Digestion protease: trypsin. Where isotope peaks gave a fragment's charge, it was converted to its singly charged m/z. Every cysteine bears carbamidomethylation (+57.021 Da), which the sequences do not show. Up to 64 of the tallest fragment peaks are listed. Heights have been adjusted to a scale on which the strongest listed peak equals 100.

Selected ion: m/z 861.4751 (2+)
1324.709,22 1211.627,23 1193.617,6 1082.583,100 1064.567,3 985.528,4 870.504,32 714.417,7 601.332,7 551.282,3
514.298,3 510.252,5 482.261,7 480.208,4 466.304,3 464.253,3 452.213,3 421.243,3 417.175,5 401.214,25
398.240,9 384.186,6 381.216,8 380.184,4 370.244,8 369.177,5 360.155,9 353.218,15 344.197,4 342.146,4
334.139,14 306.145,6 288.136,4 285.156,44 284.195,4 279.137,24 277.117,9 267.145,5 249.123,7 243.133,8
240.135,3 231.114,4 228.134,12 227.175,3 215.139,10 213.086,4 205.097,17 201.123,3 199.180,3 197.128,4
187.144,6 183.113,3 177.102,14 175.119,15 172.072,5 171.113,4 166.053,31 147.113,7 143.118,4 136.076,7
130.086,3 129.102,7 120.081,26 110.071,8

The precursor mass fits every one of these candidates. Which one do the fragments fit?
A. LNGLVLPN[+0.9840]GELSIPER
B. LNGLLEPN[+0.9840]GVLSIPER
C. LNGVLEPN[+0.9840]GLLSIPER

Result: B, LNGLLEPN[+0.9840]GVLSIPER.

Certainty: almost certain, 99%
Peak identities: internal GL-CO 143.118; internal GL 171.113; internal NG 172.072; y(1) 175.119; internal LS-H2O 183.113; internal LL-CO 199.180; internal LS 201.123; internal PN[+0.9840] 213.086; internal LE-CO 215.139; internal LL 227.175; b(2) 228.134; internal LE 243.133; b(3)-H2O 267.145; internal GLL 284.195; b(3) 285.156; internal PN[+0.9840]GV 369.177; a(4) 370.244; b(4)-NH3 381.216; y(3)-NH3 384.186; b(4) 398.240; y(3) 401.214; internal PN[+0.9840]GVL 482.261; y(4) 514.298; y(5) 601.332; y(6) 714.417; y(8) 870.504; y(9) 985.528; y(10)-H2O 1064.567; y(10) 1082.583; y(11)-H2O 1193.617; y(11) 1211.627; y(12) 1324.709